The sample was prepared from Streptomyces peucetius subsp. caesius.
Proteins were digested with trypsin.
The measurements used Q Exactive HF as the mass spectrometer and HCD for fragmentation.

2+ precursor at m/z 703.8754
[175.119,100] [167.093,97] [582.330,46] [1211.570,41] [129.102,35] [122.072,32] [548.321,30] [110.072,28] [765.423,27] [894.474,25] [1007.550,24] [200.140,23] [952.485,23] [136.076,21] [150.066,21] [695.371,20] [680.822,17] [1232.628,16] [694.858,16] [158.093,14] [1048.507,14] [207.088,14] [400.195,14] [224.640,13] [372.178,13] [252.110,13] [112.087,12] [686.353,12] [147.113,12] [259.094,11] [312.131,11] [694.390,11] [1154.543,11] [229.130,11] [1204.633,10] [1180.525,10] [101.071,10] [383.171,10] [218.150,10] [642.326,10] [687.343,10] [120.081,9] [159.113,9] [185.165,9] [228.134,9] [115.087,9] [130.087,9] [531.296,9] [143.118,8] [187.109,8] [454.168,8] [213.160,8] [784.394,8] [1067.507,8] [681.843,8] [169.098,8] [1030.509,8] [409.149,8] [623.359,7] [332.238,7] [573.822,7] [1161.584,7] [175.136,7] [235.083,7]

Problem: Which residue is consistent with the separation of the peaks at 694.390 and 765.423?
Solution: They sit 71.033 apart, and that matches alanine (A) (residue mass 71.037).

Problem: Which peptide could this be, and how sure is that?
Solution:
#1 AGDRLEAAYTLAR - 99%

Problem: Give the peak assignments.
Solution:
101.071 a2
112.087 imm. R-NH3
136.076 imm. Y
158.093 y1-NH3
175.119 y1
229.130 y2-NH3
383.171 b4-NH3
400.195 b4
573.822 y10-NH3++
582.330 y10++
623.359 y5
642.326 b6
694.390 y6
765.423 y7
784.394 b8
894.474 y8
1007.550 y9
1030.509 b10-H2O
1048.507 b10
1161.584 b11
1204.633 a12
1232.628 b12

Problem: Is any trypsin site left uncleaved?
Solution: Missed sites: 1, after R4.

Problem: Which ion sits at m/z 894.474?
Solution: The peak at m/z 894.474 is the ion y8, which here means the last 8 residues (EAAYTLAR), charge 1+.